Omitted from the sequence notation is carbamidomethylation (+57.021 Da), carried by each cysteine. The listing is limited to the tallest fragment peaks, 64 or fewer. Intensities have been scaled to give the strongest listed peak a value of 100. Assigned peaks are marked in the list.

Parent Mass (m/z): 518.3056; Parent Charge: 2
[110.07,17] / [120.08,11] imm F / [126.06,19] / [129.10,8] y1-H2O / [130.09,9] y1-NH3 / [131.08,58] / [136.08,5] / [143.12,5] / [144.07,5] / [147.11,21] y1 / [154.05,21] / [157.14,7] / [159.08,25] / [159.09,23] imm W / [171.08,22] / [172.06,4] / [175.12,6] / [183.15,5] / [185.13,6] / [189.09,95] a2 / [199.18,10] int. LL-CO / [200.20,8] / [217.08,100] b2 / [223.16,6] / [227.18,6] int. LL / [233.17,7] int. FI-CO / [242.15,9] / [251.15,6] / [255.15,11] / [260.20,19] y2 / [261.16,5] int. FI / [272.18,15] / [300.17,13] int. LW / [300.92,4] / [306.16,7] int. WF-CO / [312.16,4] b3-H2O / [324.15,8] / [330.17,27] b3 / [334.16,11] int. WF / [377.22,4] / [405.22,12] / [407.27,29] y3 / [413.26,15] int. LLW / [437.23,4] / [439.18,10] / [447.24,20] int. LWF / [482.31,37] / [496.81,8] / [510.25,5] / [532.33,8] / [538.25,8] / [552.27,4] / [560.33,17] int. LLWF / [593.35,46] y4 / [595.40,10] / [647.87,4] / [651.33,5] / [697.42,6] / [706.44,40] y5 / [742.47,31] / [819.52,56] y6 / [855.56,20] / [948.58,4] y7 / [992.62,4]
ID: SELLWFIK (confidence 85%); SELLWFLK (confidence 15%)
These differ only by I and L, which have the same mass.
PTMs: none | Precursor error: +16.0 ppm | Share of listed intensity explained: 57% | Neutral mass: 1034.597 Da | Residues the ladder does not order: none

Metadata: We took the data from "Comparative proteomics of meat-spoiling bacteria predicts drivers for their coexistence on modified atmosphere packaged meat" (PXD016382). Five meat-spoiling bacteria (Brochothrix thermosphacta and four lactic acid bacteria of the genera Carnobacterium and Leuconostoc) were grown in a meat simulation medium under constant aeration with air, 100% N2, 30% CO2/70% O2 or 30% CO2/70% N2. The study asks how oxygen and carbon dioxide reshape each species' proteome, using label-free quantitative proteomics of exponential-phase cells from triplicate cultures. The sample: material: bacterial cells; medium: meat simulation medium; time: exponential growth phase. Protein cleavage by trypsin. The instrument was Q Exactive HF-X, and the fragmentation method was HCD.